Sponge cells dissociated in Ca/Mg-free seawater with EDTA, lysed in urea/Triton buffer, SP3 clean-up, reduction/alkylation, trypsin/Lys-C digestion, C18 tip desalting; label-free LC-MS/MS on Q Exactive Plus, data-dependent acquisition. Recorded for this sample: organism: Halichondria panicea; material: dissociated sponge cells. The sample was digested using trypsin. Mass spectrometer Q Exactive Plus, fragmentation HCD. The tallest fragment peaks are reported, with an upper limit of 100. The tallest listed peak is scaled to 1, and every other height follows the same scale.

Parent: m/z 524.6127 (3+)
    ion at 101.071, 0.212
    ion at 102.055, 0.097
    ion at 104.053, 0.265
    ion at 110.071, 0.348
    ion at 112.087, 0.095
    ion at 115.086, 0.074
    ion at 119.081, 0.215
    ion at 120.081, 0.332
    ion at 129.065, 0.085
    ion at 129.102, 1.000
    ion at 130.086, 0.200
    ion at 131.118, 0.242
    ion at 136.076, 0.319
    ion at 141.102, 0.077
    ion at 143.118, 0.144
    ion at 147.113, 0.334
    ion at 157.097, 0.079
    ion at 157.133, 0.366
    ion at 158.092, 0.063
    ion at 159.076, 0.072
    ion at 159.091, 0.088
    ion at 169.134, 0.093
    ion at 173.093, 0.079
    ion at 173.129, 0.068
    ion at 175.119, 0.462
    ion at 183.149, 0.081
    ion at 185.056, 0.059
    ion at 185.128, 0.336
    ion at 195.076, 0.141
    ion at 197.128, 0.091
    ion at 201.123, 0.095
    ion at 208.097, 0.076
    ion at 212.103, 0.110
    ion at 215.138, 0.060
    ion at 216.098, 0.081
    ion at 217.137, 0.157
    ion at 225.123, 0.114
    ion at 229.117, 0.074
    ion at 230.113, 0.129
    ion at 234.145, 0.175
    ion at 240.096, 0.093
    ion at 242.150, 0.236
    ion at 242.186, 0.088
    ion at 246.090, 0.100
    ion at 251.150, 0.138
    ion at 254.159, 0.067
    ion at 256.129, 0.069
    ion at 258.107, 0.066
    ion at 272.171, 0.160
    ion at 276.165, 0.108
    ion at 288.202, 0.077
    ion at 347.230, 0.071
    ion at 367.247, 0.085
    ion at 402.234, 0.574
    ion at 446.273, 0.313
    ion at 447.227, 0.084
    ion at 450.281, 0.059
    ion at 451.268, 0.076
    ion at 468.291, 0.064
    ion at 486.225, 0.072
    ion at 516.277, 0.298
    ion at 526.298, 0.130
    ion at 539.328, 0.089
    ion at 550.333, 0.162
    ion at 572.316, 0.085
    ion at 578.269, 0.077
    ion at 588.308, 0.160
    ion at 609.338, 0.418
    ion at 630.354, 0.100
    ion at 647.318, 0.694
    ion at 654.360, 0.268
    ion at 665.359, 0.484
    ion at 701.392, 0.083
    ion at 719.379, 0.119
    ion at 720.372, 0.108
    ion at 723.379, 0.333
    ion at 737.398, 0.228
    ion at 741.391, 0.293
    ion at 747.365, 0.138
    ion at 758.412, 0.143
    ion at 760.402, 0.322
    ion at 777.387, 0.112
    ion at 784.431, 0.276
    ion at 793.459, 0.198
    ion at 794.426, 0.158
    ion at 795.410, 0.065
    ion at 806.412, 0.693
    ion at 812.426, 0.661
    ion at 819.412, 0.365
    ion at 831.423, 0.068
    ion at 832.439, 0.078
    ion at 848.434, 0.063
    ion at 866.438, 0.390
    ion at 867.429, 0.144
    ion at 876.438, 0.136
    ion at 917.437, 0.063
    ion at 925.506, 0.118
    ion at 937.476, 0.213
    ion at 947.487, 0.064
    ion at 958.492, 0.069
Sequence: RPISAESAIMNPASK - secure
Chemical formula: C66H114N20O22S
Mass error: +1.6 ppm
Cleavages seen: 10 of 14
Neutral mass: 1570.816 Da
Residues whose order the peaks leave open: R1-P2, S4-E6, P12-A13
Annotated peaks: Imm-E (102.055), Imm-M (104.053), Imm-R-NH3 (112.087), y(1)-H2O+ (129.102), y(1)-NH3+ (130.086), y(1)+ (147.113), b(3)-H2O++ (175.119), y(2)+ (234.145), b(2)+ (254.159), internal PAS (256.129), b(3)+ (367.247), y(4)+ (402.234), y(5)+ (516.277), y(6)+ (647.318), b(6)+ (654.360), b(7)-H2O+ (723.379), b(7)+ (741.391), y(7)+ (760.402), a(8)+ (784.431), b(8)+ (812.426), b(9)+ (925.506)